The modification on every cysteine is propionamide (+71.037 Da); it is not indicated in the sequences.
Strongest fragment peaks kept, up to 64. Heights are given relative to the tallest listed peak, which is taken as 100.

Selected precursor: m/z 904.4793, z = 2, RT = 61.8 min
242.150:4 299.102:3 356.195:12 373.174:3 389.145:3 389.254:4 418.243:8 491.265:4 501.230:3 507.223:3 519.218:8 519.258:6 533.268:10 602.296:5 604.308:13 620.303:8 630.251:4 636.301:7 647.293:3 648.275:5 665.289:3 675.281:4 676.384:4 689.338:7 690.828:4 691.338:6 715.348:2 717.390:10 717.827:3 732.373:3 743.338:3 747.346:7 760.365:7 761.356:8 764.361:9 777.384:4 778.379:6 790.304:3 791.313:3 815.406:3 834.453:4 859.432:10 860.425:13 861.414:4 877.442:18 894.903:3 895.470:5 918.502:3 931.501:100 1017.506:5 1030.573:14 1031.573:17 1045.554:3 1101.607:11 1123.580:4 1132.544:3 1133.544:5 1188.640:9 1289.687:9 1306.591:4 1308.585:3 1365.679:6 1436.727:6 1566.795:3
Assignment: IQNYTSAVPGTCLTIR
Assignment confidence: 99%
PTMs: only the fixed ones
Chemical formula: C78H130N22O25S
Theoretical neutral mass: 1806.9298 Da
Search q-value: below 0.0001
Specificity: one end was not made by the enzyme
Residues the ladder does not order: I1-Q2, G10-T11, C12-L13, T14-R16
Annotated peaks: 389.254 is y3 +TIR | 676.384 is y5 +CL | 834.453 is y7 +GT | 931.501 is y8 +P | 1030.573 is y9 +V | 1101.607 is y10 +A | 1188.640 is y11 +S | 1289.687 is y12 +T | 1566.795 is y14 +NY | 242.150 is b2 +IQ | 356.195 is b3 +N | 519.258 is b4 +Y | 620.303 is b5 +T | 778.379 is b7 +SA | 877.442 is b8 +V | 602.296 is b5-H2O | 760.365 is b7-H2O | 761.356 is b7-NH3 | 859.432 is b8-H2O | 860.425 is b8-NH3 | 491.265 is a4 | 895.470 is p-H2O^2+ | 507.223 is internal QNYT | 1031.573 is y9 isotope

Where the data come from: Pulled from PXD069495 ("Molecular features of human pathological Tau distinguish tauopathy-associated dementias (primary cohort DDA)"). Sample from Homo sapiens. Experimental condition: material: cerebral cortex; clinical group: Alzheimer disease; extract: sarkosyl-insoluble fraction. Cleaved with trypsin. What were the spectra measured on? timsTOF Pro.